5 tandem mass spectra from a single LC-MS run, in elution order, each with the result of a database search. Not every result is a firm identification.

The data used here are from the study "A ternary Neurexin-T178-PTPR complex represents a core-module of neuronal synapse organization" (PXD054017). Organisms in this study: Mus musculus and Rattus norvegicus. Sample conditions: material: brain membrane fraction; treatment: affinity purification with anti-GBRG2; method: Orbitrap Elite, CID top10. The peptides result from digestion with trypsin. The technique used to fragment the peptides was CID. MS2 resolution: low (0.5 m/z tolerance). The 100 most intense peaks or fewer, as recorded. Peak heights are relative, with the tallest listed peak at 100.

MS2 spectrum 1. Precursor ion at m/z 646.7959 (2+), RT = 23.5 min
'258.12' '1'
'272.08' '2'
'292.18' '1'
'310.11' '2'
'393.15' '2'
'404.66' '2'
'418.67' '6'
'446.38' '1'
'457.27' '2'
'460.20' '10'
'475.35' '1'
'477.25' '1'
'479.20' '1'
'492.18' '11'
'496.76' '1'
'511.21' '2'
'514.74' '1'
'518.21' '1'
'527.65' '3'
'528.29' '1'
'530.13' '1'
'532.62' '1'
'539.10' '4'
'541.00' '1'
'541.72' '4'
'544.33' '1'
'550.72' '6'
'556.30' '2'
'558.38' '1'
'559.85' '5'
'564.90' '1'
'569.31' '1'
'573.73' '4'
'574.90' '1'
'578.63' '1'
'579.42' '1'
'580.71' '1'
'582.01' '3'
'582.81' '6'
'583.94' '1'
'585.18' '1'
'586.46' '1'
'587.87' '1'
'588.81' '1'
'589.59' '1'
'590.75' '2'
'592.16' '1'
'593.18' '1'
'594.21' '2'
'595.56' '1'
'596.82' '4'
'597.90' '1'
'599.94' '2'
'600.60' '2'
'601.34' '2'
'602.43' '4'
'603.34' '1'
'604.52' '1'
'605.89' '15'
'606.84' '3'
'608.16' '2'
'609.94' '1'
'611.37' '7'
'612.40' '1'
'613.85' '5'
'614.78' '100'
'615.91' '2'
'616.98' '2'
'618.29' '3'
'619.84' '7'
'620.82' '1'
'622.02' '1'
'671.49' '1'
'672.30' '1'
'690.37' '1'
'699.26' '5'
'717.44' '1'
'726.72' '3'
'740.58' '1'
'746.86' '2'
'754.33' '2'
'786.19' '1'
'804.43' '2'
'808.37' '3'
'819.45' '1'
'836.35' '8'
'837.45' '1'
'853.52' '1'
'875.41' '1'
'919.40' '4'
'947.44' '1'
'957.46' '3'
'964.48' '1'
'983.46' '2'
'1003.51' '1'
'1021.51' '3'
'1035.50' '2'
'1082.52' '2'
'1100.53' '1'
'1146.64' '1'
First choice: S[+27.9949]RPGLC[+57.0215]HM[+15.9949]YK, probability 0.20; [+27.9949]-SRPGLC[+57.0215]HM[+15.9949]YK, probability 0.15
Neutral mass: 1291.577 Da
Peak assignments for the leading candidate: b2 272.08; b8++ 492.18; b5 539.10; y4 594.21; b6 699.26; a7 808.37; b7 836.35; b7 13C 837.45; b8 983.46; y8 1021.51

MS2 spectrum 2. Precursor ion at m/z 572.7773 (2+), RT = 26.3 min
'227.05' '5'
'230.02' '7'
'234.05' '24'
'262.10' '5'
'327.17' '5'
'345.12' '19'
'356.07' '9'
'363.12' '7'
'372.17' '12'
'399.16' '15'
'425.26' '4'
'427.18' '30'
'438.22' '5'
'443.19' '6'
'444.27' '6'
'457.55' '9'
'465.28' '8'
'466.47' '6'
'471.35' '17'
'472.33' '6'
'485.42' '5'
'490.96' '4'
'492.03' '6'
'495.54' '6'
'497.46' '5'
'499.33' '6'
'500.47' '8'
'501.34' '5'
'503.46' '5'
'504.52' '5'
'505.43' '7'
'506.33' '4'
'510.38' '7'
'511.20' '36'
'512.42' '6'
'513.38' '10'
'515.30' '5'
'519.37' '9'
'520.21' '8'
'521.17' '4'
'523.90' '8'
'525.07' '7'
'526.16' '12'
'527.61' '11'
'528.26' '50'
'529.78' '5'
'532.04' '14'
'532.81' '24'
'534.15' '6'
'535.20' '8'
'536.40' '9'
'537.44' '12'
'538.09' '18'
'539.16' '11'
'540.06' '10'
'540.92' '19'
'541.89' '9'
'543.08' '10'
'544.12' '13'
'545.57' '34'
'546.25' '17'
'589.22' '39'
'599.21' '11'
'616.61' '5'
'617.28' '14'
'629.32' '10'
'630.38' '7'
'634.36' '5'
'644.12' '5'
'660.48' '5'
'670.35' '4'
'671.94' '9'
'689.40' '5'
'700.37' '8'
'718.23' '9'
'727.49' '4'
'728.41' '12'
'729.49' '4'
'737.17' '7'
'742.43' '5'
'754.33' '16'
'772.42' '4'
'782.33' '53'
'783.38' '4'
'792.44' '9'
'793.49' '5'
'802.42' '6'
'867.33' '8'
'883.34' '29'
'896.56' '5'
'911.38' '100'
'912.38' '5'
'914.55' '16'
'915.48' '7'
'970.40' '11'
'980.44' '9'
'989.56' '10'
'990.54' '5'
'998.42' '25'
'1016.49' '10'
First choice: RLEEPEES[+27.9949]K, probability 0.15; [+27.9949]-RLEEPEESK, probability 0.10
Neutral mass: 1143.540 Da
Peak assignments for the leading candidate: y2 262.10; b3 399.16; b4-NH3 511.20; b4 528.26; y5-H2O 599.21; y5 617.28; b6 754.33; b7 883.34; y8-H2O or a8 970.40; b8-H2O 980.44; b8 998.42

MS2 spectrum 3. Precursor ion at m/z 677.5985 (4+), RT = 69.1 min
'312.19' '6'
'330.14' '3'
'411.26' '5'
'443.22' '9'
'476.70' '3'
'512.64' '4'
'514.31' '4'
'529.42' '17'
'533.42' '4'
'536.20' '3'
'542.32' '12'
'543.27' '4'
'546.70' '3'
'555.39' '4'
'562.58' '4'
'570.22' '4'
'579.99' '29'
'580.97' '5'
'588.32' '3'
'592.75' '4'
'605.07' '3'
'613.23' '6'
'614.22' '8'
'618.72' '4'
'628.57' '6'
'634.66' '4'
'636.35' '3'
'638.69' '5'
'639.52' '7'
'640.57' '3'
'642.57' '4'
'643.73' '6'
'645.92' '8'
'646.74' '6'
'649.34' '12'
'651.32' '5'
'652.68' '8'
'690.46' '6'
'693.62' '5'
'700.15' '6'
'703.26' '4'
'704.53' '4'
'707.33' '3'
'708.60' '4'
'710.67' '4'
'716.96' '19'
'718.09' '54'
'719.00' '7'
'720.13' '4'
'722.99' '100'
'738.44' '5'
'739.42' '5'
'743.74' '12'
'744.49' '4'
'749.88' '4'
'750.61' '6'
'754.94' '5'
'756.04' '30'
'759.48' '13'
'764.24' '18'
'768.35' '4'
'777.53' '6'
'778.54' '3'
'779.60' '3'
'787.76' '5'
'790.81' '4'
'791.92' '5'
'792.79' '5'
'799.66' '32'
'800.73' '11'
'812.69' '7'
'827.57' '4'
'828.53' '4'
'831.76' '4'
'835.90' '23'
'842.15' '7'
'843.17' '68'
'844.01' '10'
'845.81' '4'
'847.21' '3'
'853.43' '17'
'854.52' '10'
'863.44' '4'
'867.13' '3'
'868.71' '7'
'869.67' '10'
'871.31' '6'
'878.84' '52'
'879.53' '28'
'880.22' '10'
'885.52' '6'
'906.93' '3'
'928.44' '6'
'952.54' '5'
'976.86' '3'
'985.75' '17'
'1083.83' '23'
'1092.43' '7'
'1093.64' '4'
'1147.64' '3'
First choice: LAEEVPVDVASYLYTGDFH[+57.0215]QLKR, probability 0.30; LAEEVPVDVASYLYTGD[+57.0215]FHQLKR, probability 0.25; LAEEVPVDVASYLYTGDFHQLK[+57.0215]R, probability 0.15
Neutral mass: 2706.365 Da
Peak assignments for the leading candidate: b4 443.22; y8++ 529.42; b5 542.32; b5 13C 543.27; y11++ 718.09; y18+++ 722.99; y19+++ 756.04; y12++ 799.66; y13++ 843.17; b8 853.43; y14-H2O++ 869.67; y14++ 878.84; y6 885.52; b9 952.54; y16++ or b18++ 985.75; y18++ 1083.83

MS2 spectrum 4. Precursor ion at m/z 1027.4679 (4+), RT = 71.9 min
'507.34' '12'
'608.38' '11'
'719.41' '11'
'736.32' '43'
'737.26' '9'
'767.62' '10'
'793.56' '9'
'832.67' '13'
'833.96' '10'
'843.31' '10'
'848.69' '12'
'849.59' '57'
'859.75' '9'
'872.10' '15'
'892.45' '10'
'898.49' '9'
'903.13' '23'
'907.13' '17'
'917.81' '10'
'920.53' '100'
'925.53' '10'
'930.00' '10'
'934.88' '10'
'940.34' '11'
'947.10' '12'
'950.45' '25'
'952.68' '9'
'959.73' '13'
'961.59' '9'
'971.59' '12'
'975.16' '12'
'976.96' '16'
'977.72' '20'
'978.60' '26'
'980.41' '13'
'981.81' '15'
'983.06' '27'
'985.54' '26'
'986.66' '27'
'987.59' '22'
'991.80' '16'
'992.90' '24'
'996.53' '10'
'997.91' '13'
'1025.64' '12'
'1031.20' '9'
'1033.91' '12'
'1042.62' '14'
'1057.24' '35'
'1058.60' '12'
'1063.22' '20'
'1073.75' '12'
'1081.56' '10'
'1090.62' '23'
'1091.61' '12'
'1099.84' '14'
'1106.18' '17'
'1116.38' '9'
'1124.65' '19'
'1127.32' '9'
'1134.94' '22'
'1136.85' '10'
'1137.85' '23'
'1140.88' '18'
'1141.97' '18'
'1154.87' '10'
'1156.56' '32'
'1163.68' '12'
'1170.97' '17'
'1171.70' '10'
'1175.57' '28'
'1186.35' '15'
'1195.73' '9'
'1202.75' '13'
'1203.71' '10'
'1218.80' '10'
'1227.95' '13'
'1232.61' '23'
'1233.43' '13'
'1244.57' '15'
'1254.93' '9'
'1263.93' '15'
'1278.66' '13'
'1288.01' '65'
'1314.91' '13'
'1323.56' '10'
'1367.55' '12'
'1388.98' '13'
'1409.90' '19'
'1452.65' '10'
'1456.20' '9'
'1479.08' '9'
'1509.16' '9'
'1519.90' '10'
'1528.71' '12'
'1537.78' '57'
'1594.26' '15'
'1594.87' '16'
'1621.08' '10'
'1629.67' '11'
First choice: no confident match
Neutral mass: 4105.842 Da

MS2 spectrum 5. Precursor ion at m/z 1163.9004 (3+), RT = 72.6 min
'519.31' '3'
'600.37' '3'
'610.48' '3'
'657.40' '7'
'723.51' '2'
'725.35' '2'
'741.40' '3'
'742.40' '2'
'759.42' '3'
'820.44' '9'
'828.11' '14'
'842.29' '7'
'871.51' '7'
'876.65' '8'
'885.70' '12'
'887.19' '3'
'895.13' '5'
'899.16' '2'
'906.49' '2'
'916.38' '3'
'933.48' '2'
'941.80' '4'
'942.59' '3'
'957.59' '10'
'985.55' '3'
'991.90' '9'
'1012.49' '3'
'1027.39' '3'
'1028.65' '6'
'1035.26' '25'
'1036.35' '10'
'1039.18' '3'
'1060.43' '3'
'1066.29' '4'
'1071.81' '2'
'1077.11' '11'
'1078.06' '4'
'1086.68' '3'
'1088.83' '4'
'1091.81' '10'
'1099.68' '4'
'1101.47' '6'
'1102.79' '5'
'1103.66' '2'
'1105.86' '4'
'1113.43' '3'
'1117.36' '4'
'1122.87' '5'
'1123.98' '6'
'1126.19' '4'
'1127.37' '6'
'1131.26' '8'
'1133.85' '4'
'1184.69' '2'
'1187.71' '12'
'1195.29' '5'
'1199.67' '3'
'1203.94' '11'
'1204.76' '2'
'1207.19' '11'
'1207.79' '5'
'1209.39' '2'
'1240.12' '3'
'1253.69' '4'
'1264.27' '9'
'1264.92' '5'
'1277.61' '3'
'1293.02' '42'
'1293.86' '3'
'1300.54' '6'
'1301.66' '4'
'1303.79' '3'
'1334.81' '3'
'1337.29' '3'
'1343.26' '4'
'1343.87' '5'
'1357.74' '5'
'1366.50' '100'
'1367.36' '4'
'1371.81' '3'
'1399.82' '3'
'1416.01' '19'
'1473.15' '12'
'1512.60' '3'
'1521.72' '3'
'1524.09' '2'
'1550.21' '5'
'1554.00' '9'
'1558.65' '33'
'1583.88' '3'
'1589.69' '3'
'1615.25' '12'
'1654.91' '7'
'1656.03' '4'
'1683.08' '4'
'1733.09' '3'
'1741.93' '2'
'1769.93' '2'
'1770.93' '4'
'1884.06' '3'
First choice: TC[+57.0215]IGNNVFGNAC[+57.0215]ISVLS[+27.9949]PGTVITEHYGPTNIR, probability 0.75; TC[+57.0215]IGNNVFGNAC[+57.0215]IS[+27.9949]VLSPGTVITEHYGPTNIR, probability 0.05
Neutral mass: 3488.679 Da
Peak assignments for the leading candidate: y5 600.37; y6 657.40; b7-H2O 741.40; b7 759.42; y7 820.44; y15++ 828.11; y16-H2O++ 876.65; y16++ 885.70; b8 906.49; y8 957.59; y18++ 991.90; y19++ 1035.26; y30+++ 1077.11; y20++ 1091.81; y10 1187.71; y22++ 1207.19; y23++ 1264.27; y24++ 1293.02; y25++ 1366.50; y12 1399.82; y26++ 1416.01; y27++ 1473.15; y29++ 1558.65; y30++ 1615.25; y15 1654.91; y15 13C 1656.03; y16 1769.93